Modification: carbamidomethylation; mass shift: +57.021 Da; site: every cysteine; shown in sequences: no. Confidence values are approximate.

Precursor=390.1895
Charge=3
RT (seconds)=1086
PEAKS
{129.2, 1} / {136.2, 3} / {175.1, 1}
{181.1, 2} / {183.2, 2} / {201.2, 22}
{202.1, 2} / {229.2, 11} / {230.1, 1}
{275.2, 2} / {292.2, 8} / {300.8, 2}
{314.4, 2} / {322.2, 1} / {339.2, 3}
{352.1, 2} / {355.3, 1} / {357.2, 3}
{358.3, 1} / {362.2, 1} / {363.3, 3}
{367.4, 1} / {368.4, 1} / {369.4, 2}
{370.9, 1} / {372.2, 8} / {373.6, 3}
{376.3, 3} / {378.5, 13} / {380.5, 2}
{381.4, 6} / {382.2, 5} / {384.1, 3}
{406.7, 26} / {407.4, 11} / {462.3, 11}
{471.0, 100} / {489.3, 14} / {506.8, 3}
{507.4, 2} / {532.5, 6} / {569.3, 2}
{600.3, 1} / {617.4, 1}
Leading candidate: DLQSRSCFR, probability 0.99
Elemental formula: C47H77N17O16S | Error: +1.0 ppm | Share of listed intensity explained: 56% | Order taken from the database: D1-L2, S6-R9
What each peak is: 471.0 (y7²⁺), 406.7 (y6²⁺), 201.2 (a2), 229.2 (b2), 339.2 (b3-H2O), 357.2 (b3), 363.3 (y5²⁺), 300.8 (b5²⁺)

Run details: Conditions of this sample: run type: standard; material: synthetic tryptic peptide pool. Instrument: Orbitrap Fusion ETD (fragmentation by CID). Low-resolution MS/MS; allow 0.5 m/z on fragment masses. Sample: chemically synthesised peptides.